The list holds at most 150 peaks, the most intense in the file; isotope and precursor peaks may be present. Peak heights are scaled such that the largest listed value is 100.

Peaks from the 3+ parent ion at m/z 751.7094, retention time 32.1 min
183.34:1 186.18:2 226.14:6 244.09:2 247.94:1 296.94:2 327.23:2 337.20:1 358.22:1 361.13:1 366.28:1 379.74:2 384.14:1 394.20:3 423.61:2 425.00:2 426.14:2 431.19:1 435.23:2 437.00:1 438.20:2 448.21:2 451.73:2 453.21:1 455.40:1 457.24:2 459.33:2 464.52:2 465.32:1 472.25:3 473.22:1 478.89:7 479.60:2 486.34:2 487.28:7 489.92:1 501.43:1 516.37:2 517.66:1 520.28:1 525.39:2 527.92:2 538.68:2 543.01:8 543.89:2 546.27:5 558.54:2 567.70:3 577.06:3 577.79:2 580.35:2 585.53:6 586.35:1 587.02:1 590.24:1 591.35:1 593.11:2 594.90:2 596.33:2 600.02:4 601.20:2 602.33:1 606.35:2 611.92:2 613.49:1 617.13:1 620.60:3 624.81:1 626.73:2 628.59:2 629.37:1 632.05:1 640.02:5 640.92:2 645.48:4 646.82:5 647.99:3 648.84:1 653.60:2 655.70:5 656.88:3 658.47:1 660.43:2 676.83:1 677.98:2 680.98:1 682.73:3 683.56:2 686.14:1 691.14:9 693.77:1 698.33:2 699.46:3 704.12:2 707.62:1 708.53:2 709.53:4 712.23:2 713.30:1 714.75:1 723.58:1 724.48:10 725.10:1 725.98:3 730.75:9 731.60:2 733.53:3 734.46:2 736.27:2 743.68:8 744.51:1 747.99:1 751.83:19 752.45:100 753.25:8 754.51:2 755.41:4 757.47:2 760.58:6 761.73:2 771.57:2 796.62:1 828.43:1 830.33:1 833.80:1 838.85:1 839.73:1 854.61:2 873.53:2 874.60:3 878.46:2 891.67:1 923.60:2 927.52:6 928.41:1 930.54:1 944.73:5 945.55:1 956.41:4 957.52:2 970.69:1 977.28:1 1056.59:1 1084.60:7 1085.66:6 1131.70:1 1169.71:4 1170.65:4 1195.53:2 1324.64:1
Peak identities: b2 186.18; b4 394.20; b9(2+) 478.89; b10(2+) 543.01; y5 546.27; y11(2+) 585.53; b11(2+) 591.35; y6 645.48; b12(2+) 655.70; b13(2+) 691.14; b7 757.47; y7 760.58; y7 M+1 761.73; b8 828.43; b16(2+) 854.61; y8 873.53; y17(2+) 930.54; y9 944.73; y9 M+1 945.55; b9 956.41; b9 M+1 957.52; b10 1084.60; b10 M+1 1085.66; y11 1169.71; y11 M+1 1170.65
Possible peptides:
* (+57.02)-GAAHPHEAQQPQALDVGSLNR (prob. 0.70)
* another sequence or form (prob. 0.30)
Neutral mass: 2252.106 Da

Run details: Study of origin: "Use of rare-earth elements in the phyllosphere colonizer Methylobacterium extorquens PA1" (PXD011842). The origin of the sample is Methylorubrum extorquens PA1. Conditions of this sample: strain: PA1; material: bacterial cells. Digest: trypsin. Run on Orbitrap Fusion, fragmented with HCD. Fragment m/z values are accurate only to about 0.5.